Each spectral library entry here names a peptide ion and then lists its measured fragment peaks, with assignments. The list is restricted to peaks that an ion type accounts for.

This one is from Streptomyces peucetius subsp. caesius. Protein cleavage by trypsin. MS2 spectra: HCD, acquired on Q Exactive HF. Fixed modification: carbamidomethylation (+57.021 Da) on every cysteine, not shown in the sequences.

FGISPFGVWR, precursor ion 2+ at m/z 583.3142
picco 86.10: 100 <Imm-L/I>
picco 120.08: 59 <Imm-F>
picco 129.10: 4 <int GV-CO>
picco 143.12: 5 <int GI-CO>
picco 157.10: 6 <int GV>
picco 159.09: 3 <Imm-W>
picco 171.11: 2 <int GI>
picco 173.13: 4 <int IS-CO>
picco 175.12: 12 <y1>
picco 177.10: 7 <a2>
picco 183.11: 3 <int IS-H2O>
picco 185.09: 3 <int SP>
picco 201.12: 10 <int IS>
picco 205.10: 24 <b2>
picco 217.13: 8 <int PF-CO>
picco 240.13: 3 <int GIS-H2O>
picco 245.13: 3 <int PF>
picco 258.14: 13 <int GIS>
picco 302.15: 3 <int PFG>
picco 318.18: 5 <b3>
picco 344.17: 4 <y2-NH3>
picco 361.20: 5 <y2>
picco 381.21: 20 <y6^2>
picco 387.20: 4 <b4-H2O>
picco 389.18: 2 <int SPFG>
picco 401.22: 3 <int PFGV>
picco 405.21: 4 <b4>
picco 424.73: 3 <y7^2>
picco 517.29: 21 <y4>
picco 664.36: 13 <y5>
picco 744.38: 2 <y6-NH3>
picco 761.41: 68 <y6>
picco 831.41: 2 <y7-NH3>
picco 848.44: 49 <y7>
picco 961.52: 5 <y8>
picco 1018.55: 10 <y9>
Confidence in the match: near certain, 99%

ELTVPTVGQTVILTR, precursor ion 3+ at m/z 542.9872
picco 158.09: 12 <y1-NH3>
picco 171.11: 28 <int PT-CO>
picco 173.13: 54 <int TV-CO>
picco 175.12: 61 <y1>
picco 181.10: 37 <int PT-H2O>
picco 183.11: 11 <int TV-H2O>
picco 186.09: 12 <int GQ>
picco 197.13: 27 <int VP>
picco 199.11: 32 <int PT>
picco 199.18: 14 <int IL-CO>
picco 201.12: 23 <int TV>
picco 215.14: 55 <a2>
picco 225.12: 33 <b2-H2O>
picco 227.18: 10 <int IL>
picco 243.13: 18 <b2>
picco 259.14: 13 <y2-NH3>
picco 276.17: 20 <y2>
picco 280.16: 27 <int TVP-H2O>
picco 298.18: 19 <int TVP>
picco 326.17: 54 <b3-H2O>
picco 344.18: 12 <b3>
picco 372.23: 17 <y3-NH3>
picco 389.25: 43 <y3>
picco 397.25: 12 <int VPTV>
picco 425.24: 20 <b4-H2O>
picco 502.33: 100 <y4>
picco 583.85: 12 <y11-H2O^2>
picco 601.40: 48 <y5>
picco 702.45: 47 <y6>
picco 869.51: 18 <y8-H2O>
picco 870.52: 18 <y8-H2O 13C>
picco 887.53: 42 <y8>
picco 968.58: 13 <y9-H2O>
picco 986.60: 18 <y9>
Confidence in the match: near certain, 99%